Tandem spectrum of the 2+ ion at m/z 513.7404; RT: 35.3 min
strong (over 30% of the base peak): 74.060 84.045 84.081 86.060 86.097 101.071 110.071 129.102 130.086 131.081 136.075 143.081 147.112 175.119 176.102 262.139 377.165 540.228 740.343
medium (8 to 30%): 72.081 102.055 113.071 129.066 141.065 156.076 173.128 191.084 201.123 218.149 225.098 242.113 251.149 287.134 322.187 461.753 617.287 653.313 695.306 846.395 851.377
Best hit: [+57.0215]-TQSIYDDK [0.70] or something else [0.30]
Peak labels: imm T (74.060) | imm Q-NH3 (84.045) | imm K-NH3 (84.081) | imm L/I (86.097) | imm Q (101.071) | y1-H2O (129.102) | y1-NH3 (130.086) | a1 (131.081) | imm Y (136.075) | y1 (147.112) | internal-SI-CO (173.128) | internal-SI (201.123) | y2 (262.139) | b2 (287.134) | y3 (377.165) | y4 (540.228) | y5 (653.313) | y6 (740.343) | y7-NH3 (851.377)

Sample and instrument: Derived from Mus musculus. Sample details: genotype: wild type. Protease for the digest: trypsin. Recorded with HCD fragmentation (instrument: Q Exactive Plus).